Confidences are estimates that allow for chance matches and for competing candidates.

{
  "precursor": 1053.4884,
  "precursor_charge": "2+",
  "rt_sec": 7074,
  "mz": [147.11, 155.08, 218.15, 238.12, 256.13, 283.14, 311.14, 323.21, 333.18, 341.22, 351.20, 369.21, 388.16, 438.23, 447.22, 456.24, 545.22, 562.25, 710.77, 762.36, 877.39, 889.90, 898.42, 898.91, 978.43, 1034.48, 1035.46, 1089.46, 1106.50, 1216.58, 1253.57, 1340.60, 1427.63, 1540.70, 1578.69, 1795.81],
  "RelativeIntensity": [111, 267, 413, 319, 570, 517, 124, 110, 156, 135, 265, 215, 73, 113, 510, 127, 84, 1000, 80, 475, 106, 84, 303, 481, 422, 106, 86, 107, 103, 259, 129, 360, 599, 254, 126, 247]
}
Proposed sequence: FYPGTLSSFQTDSIN[+0.9840]NDAK
Posterior probability: 90%
Not ruled out: FYPGTLSSFQTDSINN[+0.9840]DAK (prob. 10%)
Modifications: deamidation on N15; Formula: C93H136N22O34; Error: +1.6 ppm; Share of listed intensity explained: 86%; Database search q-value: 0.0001; Organism: Saccharomyces cerevisiae; Measured neutral mass: 2104.962 Da; Order not fixed by the main ion series: F1-Y2, P3-T5, S13-I14
Interpreted peaks for the first candidate: {"y1": 147.11, "internal PG": 155.08, "y2": 218.15, "internal PGT-18": 238.12, "internal PGT": 256.13, "a2": 283.14, "b2": 311.14, "y3": 333.18, "internal PGTL": 369.21, "y4": 447.22, "internal PGTLS": 456.24, "y5-17": 545.22, "y5": 562.25, "y7": 762.36, "y8": 877.39, "y17-17^2": 889.90, "y17^2": 898.42, "y17^2+i": 898.91, "y9": 978.43, "y10-17": 1089.46, "y10": 1106.50, "y11": 1253.57, "y12": 1340.60, "y13": 1427.63, "y14": 1540.70, "y17": 1795.81}

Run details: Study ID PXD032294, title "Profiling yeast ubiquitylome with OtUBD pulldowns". The sample is from Saccharomyces cerevisiae. Sample details: material: whole cell lysate, affinity pulldown eluate; medium: YPD; time: mid-exponential phase. Digestion of the proteins employed trypsin. MS/MS acquired on Q Exactive.